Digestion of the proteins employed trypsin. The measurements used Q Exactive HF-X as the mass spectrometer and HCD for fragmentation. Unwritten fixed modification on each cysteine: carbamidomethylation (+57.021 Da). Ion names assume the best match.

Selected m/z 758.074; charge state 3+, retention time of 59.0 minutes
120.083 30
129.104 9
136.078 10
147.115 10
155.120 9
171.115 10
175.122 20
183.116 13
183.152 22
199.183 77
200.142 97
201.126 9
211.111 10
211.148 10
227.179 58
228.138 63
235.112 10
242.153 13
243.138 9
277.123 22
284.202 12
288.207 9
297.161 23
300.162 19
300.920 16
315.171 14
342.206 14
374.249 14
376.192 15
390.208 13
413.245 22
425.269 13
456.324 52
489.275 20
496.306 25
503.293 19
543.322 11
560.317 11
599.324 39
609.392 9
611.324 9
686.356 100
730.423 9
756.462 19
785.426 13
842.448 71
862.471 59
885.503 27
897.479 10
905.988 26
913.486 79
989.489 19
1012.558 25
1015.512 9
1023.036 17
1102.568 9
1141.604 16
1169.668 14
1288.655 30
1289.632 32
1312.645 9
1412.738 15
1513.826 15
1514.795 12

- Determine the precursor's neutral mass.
  2271.200 Da, i.e. (m/z − 1.00728) × 3.

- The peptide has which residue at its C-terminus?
  The residue is arginine (R).

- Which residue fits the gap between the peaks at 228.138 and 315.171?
  Here the gap is 87.033, a match for serine (S) with its residue mass of 87.032.

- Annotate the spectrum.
  y1+ 175.122
y2+ 288.207
y3+ 425.269
y4+ 496.306
y5+ 609.392
y6+ 756.462
y7+ 885.503
y10+ 1169.668
y13+ 1412.738
y16++ 862.471
y17++ 905.988
y19++ 1023.036
b2+ 228.138
b3+ 315.171
y17-NH3++ 897.479
b2-NH3+ 211.111
b3-H2O+ 297.161
b8-H2O+ 842.448
a2+ 200.142
int. IEF 390.208
int. IEFI 503.293
Imm-F 120.083

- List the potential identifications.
  NLSFSPITGGEGNIEFIAHLR
Est. probability: 0.99
Other possibilities: -

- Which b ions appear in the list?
  b2 and b3.

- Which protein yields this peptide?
  Putative 2'-O-ribose RNA methyltransferase (yqxC, A0A1D2JWQ7, Brochothrix thermosphacta), residues 224 to 244.

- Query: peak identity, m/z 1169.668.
  m/z 1169.668 = y10+; the last 10 residues (GNIEFIAHLR), charge 1+.

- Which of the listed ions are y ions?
  y1, y2, y3, y4, y5, y6, y7, y10, y13, y16, y17 and y19.